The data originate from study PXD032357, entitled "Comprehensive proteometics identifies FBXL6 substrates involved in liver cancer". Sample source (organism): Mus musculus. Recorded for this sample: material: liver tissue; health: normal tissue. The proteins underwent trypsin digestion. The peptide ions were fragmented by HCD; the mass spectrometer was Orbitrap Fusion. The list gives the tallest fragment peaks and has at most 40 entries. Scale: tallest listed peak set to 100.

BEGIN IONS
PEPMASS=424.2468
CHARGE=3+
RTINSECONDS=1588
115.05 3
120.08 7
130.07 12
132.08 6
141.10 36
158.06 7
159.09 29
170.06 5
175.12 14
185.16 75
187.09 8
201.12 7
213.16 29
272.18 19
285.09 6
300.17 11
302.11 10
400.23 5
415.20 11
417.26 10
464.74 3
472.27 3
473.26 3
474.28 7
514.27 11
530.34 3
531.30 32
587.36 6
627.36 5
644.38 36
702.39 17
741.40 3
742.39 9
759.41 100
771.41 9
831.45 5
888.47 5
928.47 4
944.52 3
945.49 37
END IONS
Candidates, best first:
1. LVLWDINK[GG]R: 99%
Formula: C58H95N17O15 | Explained intensity: 73% | Backbone bonds with an ion: 7 of 8 | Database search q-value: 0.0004 | Protein match: 17-beta-hydroxysteroid dehydrogenase 13 (Hsd17b13, Q8VCR2) | Location: 63-71 | Neutral mass: 1269.719 Da | Order not shown by the fragments: L1-V2
Identified fragments: {"159.09": "W immonium", "175.12": "y1+", "185.16": "a2+", "213.16": "b2+", "272.18": "internal LW-CO", "300.17": "internal LW", "302.11": "internal WD", "400.23": "y2-NH3+", "415.20": "internal LWD", "417.26": "y2+", "464.74": "y6-NH3++", "514.27": "y3-NH3+", "531.30": "y3+", "644.38": "y4+", "741.40": "y5-H2O+", "742.39": "y5-NH3+", "759.41": "y5+", "945.49": "y6+"}